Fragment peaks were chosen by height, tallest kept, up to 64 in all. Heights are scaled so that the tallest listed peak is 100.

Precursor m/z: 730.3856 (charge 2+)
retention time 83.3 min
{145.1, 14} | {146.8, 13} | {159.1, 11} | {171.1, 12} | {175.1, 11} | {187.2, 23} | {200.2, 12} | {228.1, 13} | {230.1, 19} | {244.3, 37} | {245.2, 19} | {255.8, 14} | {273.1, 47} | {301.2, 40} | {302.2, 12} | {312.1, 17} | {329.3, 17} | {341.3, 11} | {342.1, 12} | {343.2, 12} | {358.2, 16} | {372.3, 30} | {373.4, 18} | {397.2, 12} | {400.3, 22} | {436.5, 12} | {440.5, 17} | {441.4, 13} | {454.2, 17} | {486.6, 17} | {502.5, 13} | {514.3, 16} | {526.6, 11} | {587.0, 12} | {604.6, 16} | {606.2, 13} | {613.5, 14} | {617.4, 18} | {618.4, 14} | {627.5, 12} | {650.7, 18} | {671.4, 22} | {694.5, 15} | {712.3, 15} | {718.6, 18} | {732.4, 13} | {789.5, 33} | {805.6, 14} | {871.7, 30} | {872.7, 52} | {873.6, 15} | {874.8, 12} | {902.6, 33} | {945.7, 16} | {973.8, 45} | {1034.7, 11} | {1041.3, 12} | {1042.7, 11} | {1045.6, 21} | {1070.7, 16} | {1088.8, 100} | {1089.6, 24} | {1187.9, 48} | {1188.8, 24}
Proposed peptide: SGQVDALATDILEK, secure
Molecular formula: C62H106N16O24
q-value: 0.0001
Source protein: 6-aminohexanoate-cyclic-dimer hydrolase (DR_0235, Q9RXS1)
Protein positions: 472-485
Organism: Deinococcus radiodurans
Ions assigned:
ion	m/z
y10	1088.8
y11	1187.9
b3	273.1
y9	973.8
y7	789.5
y8	902.6
b4	372.3
y11 M+1	1188.8
b7	671.4
y6	718.6
y5	617.4
y10-H2O	1070.7
b2	145.1
y4	502.5

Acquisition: Protease: trypsin. Ions fragmented via HCD. Fragment m/z values are accurate only to about 0.5.